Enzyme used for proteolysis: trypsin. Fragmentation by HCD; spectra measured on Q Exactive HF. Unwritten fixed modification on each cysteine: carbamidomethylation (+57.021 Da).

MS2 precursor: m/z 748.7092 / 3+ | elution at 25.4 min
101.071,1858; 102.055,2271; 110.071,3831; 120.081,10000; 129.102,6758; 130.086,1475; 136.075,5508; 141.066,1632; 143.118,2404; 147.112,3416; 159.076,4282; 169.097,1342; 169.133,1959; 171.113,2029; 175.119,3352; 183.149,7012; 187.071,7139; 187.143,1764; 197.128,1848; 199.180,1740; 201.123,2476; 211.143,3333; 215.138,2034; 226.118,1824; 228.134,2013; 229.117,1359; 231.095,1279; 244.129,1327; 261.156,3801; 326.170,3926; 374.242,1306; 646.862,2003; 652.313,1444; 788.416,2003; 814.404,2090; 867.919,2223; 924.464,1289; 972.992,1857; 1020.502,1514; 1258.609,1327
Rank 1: GEIPLDTFITHTMGLEDINK
Chance of being right: 99%
Mods: none | Formula: C99H158N24O33S | Theoretical neutral mass: 2243.1144 Da | Mass error: -3.8 ppm | Order not fixed by the main ion series: G1-E2, D6-I9, T10-H11, T12-M13, G14-D17
Ions assigned:
101.071,1858 <n/a>; 102.055,2271 <Imm-E>; 110.071,3831 <Imm-H>; 120.081,10000 <Imm-F>; 129.102,6758 <y1-18>; 130.086,1475 <y1-17>; 136.075,5508 <n/a>; 141.066,1632 <n/a>; 143.118,2404 <internal GL-28>; 147.112,3416 <y1>; 159.076,4282 <a2>; 169.097,1342 <n/a>; 169.133,1959 <n/a>; 171.113,2029 <internal GL>; 175.119,3352 <n/a>; 183.149,7012 <internal IP-28>; 187.071,7139 <b2>; 187.143,1764 <internal IT-28>; 197.128,1848 <internal IT-18>; 199.180,1740 <n/a>; 201.123,2476 <internal LD-28>; 211.143,3333 <internal IP>; 215.138,2034 <internal IT>; 226.118,1824 <n/a>; 228.134,2013 <internal IN>; 229.117,1359 <internal LD>; 231.095,1279 <n/a>; 244.129,1327 <y2-17>; 261.156,3801 <y2>; 326.170,3926 <internal PLD>; 374.242,1306 <y3>; 646.862,2003 <n/a>; 652.313,1444 <n/a>; 788.416,2003 <y7>; 814.404,2090 <n/a>; 867.919,2223 <y15^2>; 924.464,1289 <y16^2>; 972.992,1857 <y17^2>; 1020.502,1514 <y9>; 1258.609,1327 <y11>